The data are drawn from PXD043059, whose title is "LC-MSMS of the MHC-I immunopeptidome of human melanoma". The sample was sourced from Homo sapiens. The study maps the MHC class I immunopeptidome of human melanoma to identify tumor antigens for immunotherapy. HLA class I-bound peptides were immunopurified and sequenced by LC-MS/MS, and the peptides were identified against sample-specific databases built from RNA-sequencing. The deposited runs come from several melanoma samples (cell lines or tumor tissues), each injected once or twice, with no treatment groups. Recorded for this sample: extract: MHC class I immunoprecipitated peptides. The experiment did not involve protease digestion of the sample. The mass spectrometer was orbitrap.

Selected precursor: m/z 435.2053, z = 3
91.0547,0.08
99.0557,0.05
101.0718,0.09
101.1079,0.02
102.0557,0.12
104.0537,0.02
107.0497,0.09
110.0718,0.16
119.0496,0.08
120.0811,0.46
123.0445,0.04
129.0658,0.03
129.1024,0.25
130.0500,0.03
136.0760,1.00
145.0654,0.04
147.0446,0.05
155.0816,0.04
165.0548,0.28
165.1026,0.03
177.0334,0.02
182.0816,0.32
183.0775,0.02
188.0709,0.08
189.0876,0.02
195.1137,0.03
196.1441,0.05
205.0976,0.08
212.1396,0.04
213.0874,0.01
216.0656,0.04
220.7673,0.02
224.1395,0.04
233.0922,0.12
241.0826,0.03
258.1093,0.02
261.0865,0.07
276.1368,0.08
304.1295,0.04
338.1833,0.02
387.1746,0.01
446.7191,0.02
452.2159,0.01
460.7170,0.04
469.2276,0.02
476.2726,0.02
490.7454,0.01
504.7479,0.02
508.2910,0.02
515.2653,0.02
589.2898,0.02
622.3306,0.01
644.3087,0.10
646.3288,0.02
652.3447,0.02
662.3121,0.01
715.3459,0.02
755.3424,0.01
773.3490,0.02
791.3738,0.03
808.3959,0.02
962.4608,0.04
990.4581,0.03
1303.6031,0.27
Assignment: KM[+15.9949]KEFQEANY
Estimated confidence: 99%
Molecular formula: C57H86N14O19S
Monoisotopic mass: 1302.5914 Da
Mass error: +2.0 ppm
Share of listed intensity explained: 53%
Bond coverage: 5 of 9
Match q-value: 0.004
Protein: Polyhomeotic-like protein 1 (PHC1, P78364)
Position in protein: 841-850
Organism: Homo sapiens
Order not shown by the fragments: K1-M2, K3-Q6
Identified fragments:
91.0547,0.08 "unassigned"
99.0557,0.05 "unassigned"
101.0718,0.09 "imm(Q)"
101.1079,0.02 "a_1"
102.0557,0.12 "imm(E)"
104.0537,0.02 "imm(M)"
107.0497,0.09 "unassigned"
110.0718,0.16 "unassigned"
119.0496,0.08 "unassigned"
120.0811,0.46 "imm(F)"
123.0445,0.04 "unassigned"
129.0658,0.03 "unassigned"
129.1024,0.25 "unassigned"
130.0500,0.03 "unassigned"
136.0760,1.00 "imm(Y)"
145.0654,0.04 "unassigned"
147.0446,0.05 "unassigned"
155.0816,0.04 "unassigned"
165.0548,0.28 "unassigned"
165.1026,0.03 "unassigned"
177.0334,0.02 "unassigned"
182.0816,0.32 "y_1"
183.0775,0.02 "unassigned"
188.0709,0.08 "unassigned"
189.0876,0.02 "unassigned"
195.1137,0.03 "unassigned"
196.1441,0.05 "unassigned"
205.0976,0.08 "unassigned"
212.1396,0.04 "b_2-CH4SO"
213.0874,0.01 "unassigned"
216.0656,0.04 "unassigned"
220.7673,0.02 "unassigned"
224.1395,0.04 "unassigned"
233.0922,0.12 "unassigned"
241.0826,0.03 "unassigned"
258.1093,0.02 "internal-QE"
261.0865,0.07 "unassigned"
276.1368,0.08 "b_2"
304.1295,0.04 "unassigned"
338.1833,0.02 "unassigned"
387.1746,0.01 "unassigned"
446.7191,0.02 "unassigned"
452.2159,0.01 "unassigned"
460.7170,0.04 "b_7-NH3^2"
469.2276,0.02 "b_7^2"
476.2726,0.02 "unassigned"
490.7454,0.01 "unassigned"
504.7479,0.02 "b_8^2"
508.2910,0.02 "unassigned"
515.2653,0.02 "b_4-H2O"
589.2898,0.02 "unassigned"
622.3306,0.01 "unassigned"
644.3087,0.10 "unassigned"
646.3288,0.02 "unassigned"
652.3447,0.02 "unassigned"
662.3121,0.01 "unassigned"
715.3459,0.02 "unassigned"
755.3424,0.01 "unassigned"
773.3490,0.02 "unassigned"
791.3738,0.03 "b_6-NH3"
808.3959,0.02 "b_6"
962.4608,0.04 "unassigned"
990.4581,0.03 "b_8-H2O"
1303.6031,0.27 "p"